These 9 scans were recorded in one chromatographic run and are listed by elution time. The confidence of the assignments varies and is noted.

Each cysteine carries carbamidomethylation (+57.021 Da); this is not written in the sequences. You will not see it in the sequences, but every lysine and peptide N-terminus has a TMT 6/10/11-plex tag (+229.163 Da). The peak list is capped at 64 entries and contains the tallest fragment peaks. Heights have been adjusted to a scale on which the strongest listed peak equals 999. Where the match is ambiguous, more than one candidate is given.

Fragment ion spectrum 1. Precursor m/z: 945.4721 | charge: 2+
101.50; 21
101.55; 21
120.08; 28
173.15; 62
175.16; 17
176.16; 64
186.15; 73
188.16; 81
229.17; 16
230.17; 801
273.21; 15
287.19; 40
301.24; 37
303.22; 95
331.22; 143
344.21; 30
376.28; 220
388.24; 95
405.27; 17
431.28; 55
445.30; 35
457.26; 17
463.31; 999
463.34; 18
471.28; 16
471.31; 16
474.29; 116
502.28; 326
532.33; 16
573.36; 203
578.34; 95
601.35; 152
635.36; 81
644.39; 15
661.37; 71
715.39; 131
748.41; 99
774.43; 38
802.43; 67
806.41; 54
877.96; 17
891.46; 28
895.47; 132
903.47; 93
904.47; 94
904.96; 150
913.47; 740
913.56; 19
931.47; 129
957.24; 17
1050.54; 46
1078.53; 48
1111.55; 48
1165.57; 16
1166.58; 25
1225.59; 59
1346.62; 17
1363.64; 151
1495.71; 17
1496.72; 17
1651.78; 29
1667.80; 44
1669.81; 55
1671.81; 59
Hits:
1) TGNVNSEFSM[+15.9949]N[+0.9840]SK, probability 90%
Annotated peaks:
120.08 → Imm-F
230.17 → whole tag
303.22 → a1
331.22 → b1
376.28 → y1
388.24 → b2
445.30 → y2-H2O
463.31 → y2
474.29 → a3
502.28 → b3
573.36 → a4
578.34 → y3
601.35 → b4
661.37 → y4-CH4SO
715.39 → b5
748.41 → y5-CH4SO
774.43 → a6
802.43 → b6
895.47 → y6-CH4SO
903.47 → a7
904.47 → a7 isotope
913.47 → parent-CH4SO²⁺
931.47 → b7
1050.54 → a8
1078.53 → b8
1111.55 → y8-CH4SO
1165.57 → b9
1225.59 → y9-CH4SO
1363.64 → b11-CH4SO
1495.71 → y12-CH4SO
1496.72 → y12-CH4SO isotope

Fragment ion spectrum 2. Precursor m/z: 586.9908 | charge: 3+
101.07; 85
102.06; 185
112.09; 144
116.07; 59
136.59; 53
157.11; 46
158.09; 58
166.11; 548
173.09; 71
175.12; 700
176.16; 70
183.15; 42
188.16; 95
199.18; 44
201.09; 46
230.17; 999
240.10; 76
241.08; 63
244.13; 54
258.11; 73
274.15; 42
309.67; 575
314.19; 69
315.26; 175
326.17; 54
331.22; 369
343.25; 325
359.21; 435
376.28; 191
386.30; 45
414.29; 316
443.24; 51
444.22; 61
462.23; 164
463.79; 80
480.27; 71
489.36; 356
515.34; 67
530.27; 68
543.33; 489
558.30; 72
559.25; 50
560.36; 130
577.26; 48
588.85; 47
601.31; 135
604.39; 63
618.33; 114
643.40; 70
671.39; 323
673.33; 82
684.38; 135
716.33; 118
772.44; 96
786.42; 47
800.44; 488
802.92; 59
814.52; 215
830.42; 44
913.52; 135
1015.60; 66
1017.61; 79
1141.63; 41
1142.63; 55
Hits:
1) TERTEIS[+79.9663]KTR, probability 80%
2) TERTEISKT[+79.9663]R, probability 10%
Too few site-determining ions to place the modification firmly.
Annotated peaks under the best match:
102.06 → Imm-E
112.09 → Imm-R-NH3
157.11 → y1-H2O
158.09 → y1-NH3
175.12 → y1
230.17 → whole tag
331.22 → b1
359.21 → b4²⁺
480.27 → b6²⁺
800.44 → y4
913.52 → y5

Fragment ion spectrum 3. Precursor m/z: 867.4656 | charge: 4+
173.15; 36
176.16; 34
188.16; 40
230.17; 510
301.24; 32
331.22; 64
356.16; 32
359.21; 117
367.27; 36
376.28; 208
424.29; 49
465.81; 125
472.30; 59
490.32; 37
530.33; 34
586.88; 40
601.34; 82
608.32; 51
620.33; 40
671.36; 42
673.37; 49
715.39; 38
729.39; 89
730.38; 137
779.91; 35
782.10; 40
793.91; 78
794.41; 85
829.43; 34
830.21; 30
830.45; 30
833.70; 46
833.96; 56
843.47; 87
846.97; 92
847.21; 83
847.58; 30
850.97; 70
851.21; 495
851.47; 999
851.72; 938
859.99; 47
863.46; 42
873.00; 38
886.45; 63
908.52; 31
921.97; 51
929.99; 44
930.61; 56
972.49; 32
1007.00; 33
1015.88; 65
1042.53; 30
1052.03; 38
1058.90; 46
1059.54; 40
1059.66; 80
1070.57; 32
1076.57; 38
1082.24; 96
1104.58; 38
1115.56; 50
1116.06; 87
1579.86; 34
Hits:
1) ELEEISERLEEAGGATSAQIEM[+15.9949]NKK selected as M+1, probability 90%
Annotated peaks:
230.17 → whole tag
331.22 → a1
359.21 → b1
367.27 → y2²⁺
376.28 → y1
424.29 → y3²⁺
472.30 → b2
601.34 → b3
608.32 → b8²⁺
729.39 → b10²⁺
730.38 → b4
793.91 → b11²⁺
794.41 → b11²⁺ isotope
829.43 → b12²⁺
843.47 → b5
847.58 → y3
851.21 → parent-CH4SO⁴⁺
851.47 → parent-CH4SO⁴⁺ isotope
851.72 → parent-CH4SO⁴⁺ 2nd isotope
886.45 → b14²⁺
921.97 → b15²⁺
930.61 → y4-CH4SO
972.49 → b16²⁺
1007.00 → b17-H2O²⁺
1042.53 → b18-H2O²⁺
1059.54 → b7
1059.66 → y5-CH4SO
1115.56 → b19²⁺
1116.06 → b19²⁺ isotope

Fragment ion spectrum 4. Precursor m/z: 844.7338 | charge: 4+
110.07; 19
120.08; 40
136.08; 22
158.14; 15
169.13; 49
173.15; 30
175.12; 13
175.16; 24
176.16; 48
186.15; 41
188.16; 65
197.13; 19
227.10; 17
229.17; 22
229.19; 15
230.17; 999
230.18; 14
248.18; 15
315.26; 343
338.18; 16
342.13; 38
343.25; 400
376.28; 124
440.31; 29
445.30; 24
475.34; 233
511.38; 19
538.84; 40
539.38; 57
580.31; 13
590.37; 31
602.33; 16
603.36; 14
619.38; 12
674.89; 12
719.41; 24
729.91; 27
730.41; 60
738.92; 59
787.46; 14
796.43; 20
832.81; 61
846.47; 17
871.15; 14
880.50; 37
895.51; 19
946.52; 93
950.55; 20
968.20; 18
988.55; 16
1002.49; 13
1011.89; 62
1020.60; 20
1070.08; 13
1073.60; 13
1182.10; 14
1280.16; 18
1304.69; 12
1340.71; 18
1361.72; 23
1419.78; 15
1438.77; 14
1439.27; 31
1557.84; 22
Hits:
1) IPVPEDKYTALVDQE[+14.0157]EKEDVK, probability 70%
2) IPVPEDKYTALVDQEE[+14.0157]KEDVK, probability 20%
Too few site-determining ions to place the modification firmly.
Annotated peaks under the best match:
136.08 → Imm-Y
169.13 → internal PV-CO
197.13 → internal PV
227.10 → internal PE
230.17 → whole tag
315.26 → a1
342.13 → internal PED
343.25 → b1
376.28 → y1
440.31 → b2
475.34 → y2
511.38 → a3
538.84 → y5²⁺
539.38 → b3
590.37 → y3
602.33 → internal EDK
603.36 → y6²⁺
619.38 → b7²⁺
674.89 → y7²⁺
719.41 → y4
729.91 → y8-H2O²⁺
730.41 → y8-NH3²⁺
738.92 → y8²⁺
796.43 → y9²⁺
832.81 → y15³⁺
871.15 → y16³⁺
880.50 → b6
895.51 → internal PVPEDK
946.52 → y18³⁺
950.55 → b13²⁺
988.55 → y13²⁺
1011.89 → y20³⁺
1070.08 → y14²⁺

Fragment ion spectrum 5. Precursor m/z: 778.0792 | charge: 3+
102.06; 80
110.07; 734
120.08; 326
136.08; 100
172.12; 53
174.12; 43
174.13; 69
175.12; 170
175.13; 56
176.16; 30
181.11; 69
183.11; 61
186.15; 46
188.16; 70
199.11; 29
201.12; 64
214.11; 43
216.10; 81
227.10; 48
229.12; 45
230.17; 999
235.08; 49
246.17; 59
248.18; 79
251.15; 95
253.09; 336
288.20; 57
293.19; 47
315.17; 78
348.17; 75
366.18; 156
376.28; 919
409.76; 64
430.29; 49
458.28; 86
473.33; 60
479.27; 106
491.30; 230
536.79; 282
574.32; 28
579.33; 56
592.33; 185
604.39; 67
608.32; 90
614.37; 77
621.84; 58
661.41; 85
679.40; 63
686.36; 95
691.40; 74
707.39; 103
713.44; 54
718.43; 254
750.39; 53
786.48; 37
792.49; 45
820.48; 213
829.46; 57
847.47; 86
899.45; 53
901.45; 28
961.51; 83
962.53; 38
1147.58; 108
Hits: no peptide assigned

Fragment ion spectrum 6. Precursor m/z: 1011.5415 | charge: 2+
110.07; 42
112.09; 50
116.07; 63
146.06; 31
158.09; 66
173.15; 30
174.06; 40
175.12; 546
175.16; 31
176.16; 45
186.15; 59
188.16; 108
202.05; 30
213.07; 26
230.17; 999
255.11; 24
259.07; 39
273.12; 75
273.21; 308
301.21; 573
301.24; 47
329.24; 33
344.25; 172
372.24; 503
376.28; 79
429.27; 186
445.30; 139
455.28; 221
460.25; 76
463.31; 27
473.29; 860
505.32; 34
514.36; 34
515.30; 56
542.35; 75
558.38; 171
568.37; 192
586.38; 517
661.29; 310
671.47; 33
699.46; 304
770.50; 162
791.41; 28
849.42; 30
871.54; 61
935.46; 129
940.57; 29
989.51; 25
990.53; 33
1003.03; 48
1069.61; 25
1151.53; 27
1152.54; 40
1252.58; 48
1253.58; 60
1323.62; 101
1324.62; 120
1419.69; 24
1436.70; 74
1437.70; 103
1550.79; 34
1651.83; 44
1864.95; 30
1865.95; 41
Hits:
1) AATIIATSEGSLW[+31.9898]GLDR, probability 90%
Annotated peaks:
112.09 → Imm-R-NH3
158.09 → y1-NH3
175.12 → y1
230.17 → whole tag
273.12 → y2-NH3
273.21 → a1
301.21 → b1
344.25 → a2
372.24 → b2
445.30 → a3
455.28 → b3-H2O
460.25 → y4
473.29 → b3
558.38 → a4
568.37 → b4-H2O
586.38 → b4
661.29 → y5-NH3
671.47 → a5
699.46 → b5
770.50 → b6
791.41 → y6
871.54 → b7
935.46 → y8
940.57 → b8-H2O
1003.03 → parent-NH3²⁺
1069.61 → b9-H2O
1151.53 → y10
1252.58 → y11
1253.58 → y11 isotope
1323.62 → y12
1324.62 → y12 isotope
1419.69 → y13-NH3
1436.70 → y13
1437.70 → y13 isotope

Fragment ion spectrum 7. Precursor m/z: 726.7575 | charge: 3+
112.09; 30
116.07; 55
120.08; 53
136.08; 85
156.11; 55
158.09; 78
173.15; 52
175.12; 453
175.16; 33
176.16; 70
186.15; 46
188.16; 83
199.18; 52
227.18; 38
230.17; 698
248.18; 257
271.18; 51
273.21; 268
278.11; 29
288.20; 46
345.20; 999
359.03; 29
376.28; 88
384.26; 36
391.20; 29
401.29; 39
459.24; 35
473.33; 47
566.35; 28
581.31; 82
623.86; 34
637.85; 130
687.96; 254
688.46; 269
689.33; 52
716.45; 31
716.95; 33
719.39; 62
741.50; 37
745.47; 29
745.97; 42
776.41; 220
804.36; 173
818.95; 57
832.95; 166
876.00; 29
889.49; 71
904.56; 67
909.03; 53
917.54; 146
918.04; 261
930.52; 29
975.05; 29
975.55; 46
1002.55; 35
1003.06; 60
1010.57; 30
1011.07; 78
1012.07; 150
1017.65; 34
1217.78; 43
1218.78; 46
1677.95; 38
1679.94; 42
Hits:
1) N[+0.9840]NTEDKLYNLLLLR, probability 99%
Annotated peaks:
112.09 → Imm-R-NH3
136.08 → Imm-Y
158.09 → y1-NH3
175.12 → y1
199.18 → internal LL-CO
227.18 → internal LL
230.17 → whole tag
271.18 → y2-NH3
278.11 → internal YN
288.20 → y2
345.20 → b1
384.26 → y3-NH3
391.20 → internal LYN
401.29 → y3
459.24 → b2
581.31 → b6²⁺
637.85 → b7²⁺
687.96 → y9²⁺
688.46 → y9²⁺ isotope
689.33 → b4
719.39 → b8²⁺
741.50 → y6
745.47 → y10²⁺
745.97 → y10²⁺ isotope
776.41 → b9²⁺
804.36 → b5
832.95 → b10²⁺
889.49 → b11²⁺
904.56 → y7
909.03 → y13-NH3²⁺
917.54 → y13²⁺
918.04 → y13²⁺ isotope
1017.65 → y8

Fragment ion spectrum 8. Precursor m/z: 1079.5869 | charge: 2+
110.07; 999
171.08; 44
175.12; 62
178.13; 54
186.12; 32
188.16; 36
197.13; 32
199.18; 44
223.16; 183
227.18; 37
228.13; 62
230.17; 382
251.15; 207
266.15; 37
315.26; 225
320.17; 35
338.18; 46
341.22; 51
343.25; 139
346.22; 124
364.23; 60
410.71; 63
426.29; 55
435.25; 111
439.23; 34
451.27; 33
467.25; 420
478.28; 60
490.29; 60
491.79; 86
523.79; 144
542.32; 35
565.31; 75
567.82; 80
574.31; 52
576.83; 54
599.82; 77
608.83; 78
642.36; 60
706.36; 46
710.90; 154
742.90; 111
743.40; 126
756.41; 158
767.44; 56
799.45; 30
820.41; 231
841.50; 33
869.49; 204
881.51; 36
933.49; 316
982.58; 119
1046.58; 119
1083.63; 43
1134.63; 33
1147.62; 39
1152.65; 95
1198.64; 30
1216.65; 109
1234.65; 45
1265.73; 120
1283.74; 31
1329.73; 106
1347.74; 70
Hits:
1) IM[+15.9949]SENLLTSIHILNVDT, probability 99%
Annotated peaks:
110.07 → Imm-H
230.17 → whole tag
315.26 → a1
320.17 → internal SIH-H2O
338.18 → internal SIH
341.22 → internal NLL
343.25 → b1
364.23 → internal IHI
426.29 → b2-CH4SO
439.23 → internal TSIH
451.27 → internal SIHI
478.28 → internal HILN
490.29 → b2
642.36 → b4-CH4SO
706.36 → b4
742.90 → b11²⁺
743.40 → b11²⁺ isotope
756.41 → b5-CH4SO
799.45 → b12²⁺
820.41 → b5
869.49 → b6-CH4SO
933.49 → b6
982.58 → b7-CH4SO
1046.58 → b7
1083.63 → b8-CH4SO
1147.62 → b8
1216.65 → b9-H2O
1234.65 → b9
1283.74 → b10-CH4SO
1329.73 → b10-H2O
1347.74 → b10

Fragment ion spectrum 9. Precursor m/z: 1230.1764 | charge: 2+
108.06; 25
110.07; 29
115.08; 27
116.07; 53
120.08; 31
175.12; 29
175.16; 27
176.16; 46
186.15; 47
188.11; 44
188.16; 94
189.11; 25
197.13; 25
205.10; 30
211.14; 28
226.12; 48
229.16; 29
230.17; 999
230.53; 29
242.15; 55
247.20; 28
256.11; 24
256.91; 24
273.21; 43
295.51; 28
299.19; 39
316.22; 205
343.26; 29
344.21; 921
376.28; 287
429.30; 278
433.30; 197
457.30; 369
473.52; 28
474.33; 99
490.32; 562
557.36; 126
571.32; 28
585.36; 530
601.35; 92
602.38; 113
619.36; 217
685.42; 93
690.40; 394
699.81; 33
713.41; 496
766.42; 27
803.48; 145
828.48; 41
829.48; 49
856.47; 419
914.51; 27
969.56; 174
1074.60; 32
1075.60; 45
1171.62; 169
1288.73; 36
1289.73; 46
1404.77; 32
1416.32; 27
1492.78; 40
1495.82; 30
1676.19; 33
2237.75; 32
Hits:
1) NLQQE[+14.0157]ISDLTE[+14.0157]QIAEGGK, probability 90%
Annotated peaks:
230.17 → whole tag
242.15 → internal LQ
316.22 → a1
344.21 → b1
376.28 → y1
429.30 → a2
433.30 → y2
457.30 → b2
490.32 → y3
557.36 → a3
585.36 → b3
601.35 → y4-H2O
619.36 → y4
685.42 → a4
690.40 → y5
713.41 → b4
803.48 → y6
828.48 → a5
856.47 → b5
914.51 → y7-NH3
969.56 → b6
1074.60 → y8
1171.62 → b8
1288.73 → y10
1289.73 → y10 isotope

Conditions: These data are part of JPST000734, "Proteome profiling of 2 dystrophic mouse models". Species: Mus musculus. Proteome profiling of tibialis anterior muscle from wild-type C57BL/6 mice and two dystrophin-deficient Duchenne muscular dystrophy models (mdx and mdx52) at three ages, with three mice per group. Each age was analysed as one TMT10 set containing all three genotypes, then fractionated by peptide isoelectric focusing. Experimental condition: strain: C57BL/6 background; material: tibialis anterior muscle; health: mixed: healthy and Duchenne muscular dystrophy models; multiplexed genotypes: wild type, mdx, mdx52 (3 mice each); fraction: IEF fraction 41. Enzyme used for proteolysis: trypsin. Fragmentation: HCD; instrument: Q Exactive.